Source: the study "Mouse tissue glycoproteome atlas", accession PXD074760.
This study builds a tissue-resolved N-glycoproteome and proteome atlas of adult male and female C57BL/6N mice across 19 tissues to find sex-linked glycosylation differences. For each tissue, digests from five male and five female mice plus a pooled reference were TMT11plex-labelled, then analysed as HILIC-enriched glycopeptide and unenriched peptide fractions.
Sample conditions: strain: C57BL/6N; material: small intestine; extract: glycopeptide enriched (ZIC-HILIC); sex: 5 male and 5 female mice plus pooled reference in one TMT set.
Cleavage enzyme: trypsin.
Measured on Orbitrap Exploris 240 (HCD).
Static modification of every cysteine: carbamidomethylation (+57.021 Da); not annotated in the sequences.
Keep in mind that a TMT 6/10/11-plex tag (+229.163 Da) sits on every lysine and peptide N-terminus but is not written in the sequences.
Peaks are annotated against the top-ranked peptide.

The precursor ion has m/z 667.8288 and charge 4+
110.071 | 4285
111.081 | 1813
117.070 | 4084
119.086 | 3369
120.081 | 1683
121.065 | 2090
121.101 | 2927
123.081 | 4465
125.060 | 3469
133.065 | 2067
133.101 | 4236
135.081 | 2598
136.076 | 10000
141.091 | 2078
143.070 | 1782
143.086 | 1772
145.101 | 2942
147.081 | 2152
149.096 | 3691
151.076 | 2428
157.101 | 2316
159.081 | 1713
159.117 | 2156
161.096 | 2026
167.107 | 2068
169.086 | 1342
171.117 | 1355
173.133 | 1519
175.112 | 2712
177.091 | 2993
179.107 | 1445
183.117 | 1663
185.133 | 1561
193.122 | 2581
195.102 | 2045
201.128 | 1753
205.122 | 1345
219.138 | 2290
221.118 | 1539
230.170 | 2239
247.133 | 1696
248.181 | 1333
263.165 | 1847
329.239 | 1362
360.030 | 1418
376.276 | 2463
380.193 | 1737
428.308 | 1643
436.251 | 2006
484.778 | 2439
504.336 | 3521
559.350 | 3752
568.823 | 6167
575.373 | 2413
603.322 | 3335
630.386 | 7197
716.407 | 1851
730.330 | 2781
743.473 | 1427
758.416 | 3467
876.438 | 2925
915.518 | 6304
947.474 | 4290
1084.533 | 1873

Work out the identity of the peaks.
603.322: y6
716.407: y7 +I
876.438: y8 +C
947.474: y9 +A
1084.533: y10 +H
730.330: y14(2+)
329.239: b1 +V
428.308: b2 +V
559.350: b3 +M
630.386: b4 +A
743.473: b5 +L
915.518: b7 +GD
110.071: immonium H
136.076: immonium Y
230.170: cleaved tag

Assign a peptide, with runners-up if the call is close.
VVMALGDYMGASCHACIGGTNVR [firm, 99%]

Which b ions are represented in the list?
b1, b2, b3, b4, b5 and b7.

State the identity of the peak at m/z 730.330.
The ion y14(2+) gives the peak at m/z 730.330; it corresponds to the last 14 residues (GASCHACIGGTNVR), charge 2+.

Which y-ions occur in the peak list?
y6, y7, y8, y9, y10 and y14.